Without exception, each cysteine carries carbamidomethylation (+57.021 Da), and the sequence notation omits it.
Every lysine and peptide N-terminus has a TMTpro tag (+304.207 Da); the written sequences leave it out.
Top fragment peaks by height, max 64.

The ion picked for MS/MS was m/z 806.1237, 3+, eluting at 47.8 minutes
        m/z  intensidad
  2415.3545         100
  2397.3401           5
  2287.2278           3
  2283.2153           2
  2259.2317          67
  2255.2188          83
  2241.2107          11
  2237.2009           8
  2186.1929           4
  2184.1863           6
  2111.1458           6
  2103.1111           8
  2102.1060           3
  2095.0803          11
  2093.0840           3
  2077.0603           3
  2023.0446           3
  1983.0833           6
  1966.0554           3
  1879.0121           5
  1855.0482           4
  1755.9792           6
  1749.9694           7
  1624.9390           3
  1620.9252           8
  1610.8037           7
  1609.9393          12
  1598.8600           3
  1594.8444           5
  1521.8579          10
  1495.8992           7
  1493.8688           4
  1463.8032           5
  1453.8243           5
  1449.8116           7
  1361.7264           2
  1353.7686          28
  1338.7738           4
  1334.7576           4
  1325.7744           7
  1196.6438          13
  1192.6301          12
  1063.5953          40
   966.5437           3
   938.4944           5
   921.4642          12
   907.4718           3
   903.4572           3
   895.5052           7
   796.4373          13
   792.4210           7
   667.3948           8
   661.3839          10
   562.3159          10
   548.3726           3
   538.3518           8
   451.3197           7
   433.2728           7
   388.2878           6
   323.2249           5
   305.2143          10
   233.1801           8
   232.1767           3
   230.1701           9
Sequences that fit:
#1 QEVMEKPAVEESK, 0.99
Mods: only the fixed ones; Monoisotopic mass: 2415.3501 Da; Precursor mass error: -0.3 ppm; Intensity explained: 34%; Cleavages seen: 12 of 12; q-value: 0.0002; From protein: Voltage-dependent L-type calcium channel subunit alpha-1C (Cacna1c, P22002)
Fragment ions: 305.2143 [cleaved tag], 433.2728 [b1], 451.3197 [y1], 538.3518 [y2], 562.3159 [b2], 661.3839 [b3], 667.3948 [y3], 792.4210 [b4], 796.4373 [y4], 895.5052 [y5], 903.4572 [b5-H2O], 921.4642 [b5], 966.5437 [y6], 1063.5953 [y7], 1325.7744 [a6], 1353.7686 [b6], 1493.8688 [a8], 1495.8992 [y8], 1521.8579 [b8], 1620.9252 [b9], 1624.9390 [y9], 1749.9694 [b10], 1755.9792 [y10], 1855.0482 [y11], 1879.0121 [b11], 1966.0554 [b12]

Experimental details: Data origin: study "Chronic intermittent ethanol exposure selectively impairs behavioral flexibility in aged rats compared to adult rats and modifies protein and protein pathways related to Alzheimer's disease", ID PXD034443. Biological source: Rattus norvegicus. Conditions of this sample: material: hippocampus; time: aged (70 weeks old at start); tmt mix: ethanol gavage and water gavage rats; fraction: 21. Digest: trypsin. The spectra were recorded on Q Exactive HF.